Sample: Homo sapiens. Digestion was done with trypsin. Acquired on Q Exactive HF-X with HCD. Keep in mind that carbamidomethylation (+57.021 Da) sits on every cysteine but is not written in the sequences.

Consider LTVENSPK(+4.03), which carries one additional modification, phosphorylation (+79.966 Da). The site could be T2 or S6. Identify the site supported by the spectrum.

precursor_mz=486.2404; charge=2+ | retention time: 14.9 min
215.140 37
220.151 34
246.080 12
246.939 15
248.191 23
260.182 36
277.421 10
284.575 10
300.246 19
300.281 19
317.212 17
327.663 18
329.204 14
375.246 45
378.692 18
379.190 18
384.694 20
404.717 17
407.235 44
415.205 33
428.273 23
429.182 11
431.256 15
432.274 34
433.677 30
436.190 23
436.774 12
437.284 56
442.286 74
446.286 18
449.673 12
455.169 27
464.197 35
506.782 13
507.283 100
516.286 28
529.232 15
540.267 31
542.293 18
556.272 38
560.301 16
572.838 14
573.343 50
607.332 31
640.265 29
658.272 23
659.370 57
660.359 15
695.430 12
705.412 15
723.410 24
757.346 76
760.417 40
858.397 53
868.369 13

S6, not T2, is consistent with b2 at 215.140, y5 at 658.272 and y6 at 757.346. Modification site S6, peptide LTVENS(+79.97)PK(+4.03).

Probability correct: 99%
Fragment annotation:
| m/z | ion |
|---|---|
| 215.140 | b2 |
| 248.191 | y2 |
| 317.212 | y3-H3PO4 |
| 431.256 | y4-H3PO4 |
| 529.232 | y4 |
| 540.267 | b5-NH3 |
| 560.301 | y5-H3PO4 |
| 640.265 | y5-H2O |
| 658.272 | y5 |
| 659.370 | y6-H3PO4 |
| 757.346 | y6 |
| 760.417 | y7-H3PO4 |
| 858.397 | y7 |